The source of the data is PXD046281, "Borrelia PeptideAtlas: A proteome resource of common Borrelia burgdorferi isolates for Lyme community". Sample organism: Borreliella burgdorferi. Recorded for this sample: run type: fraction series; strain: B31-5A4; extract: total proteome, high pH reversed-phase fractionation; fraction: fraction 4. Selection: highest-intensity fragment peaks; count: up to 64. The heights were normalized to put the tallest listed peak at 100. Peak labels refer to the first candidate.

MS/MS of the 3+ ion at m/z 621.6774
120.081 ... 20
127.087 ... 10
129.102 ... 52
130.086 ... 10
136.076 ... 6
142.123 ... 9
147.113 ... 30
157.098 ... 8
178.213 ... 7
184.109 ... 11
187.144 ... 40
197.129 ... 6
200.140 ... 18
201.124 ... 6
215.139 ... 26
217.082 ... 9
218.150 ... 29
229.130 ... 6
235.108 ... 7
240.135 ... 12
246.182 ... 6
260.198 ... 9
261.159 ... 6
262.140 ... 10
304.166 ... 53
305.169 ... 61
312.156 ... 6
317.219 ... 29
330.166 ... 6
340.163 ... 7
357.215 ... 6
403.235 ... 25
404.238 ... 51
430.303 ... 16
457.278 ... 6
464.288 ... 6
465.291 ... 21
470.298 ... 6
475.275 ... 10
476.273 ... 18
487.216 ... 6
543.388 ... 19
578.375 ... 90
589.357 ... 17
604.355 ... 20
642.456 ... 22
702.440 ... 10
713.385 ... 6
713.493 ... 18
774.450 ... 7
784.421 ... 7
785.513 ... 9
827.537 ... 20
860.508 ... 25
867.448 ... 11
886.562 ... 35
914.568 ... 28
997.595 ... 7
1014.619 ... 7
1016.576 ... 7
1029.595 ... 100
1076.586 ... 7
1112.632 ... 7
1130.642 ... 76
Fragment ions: no assignments
Putative IDs: not identified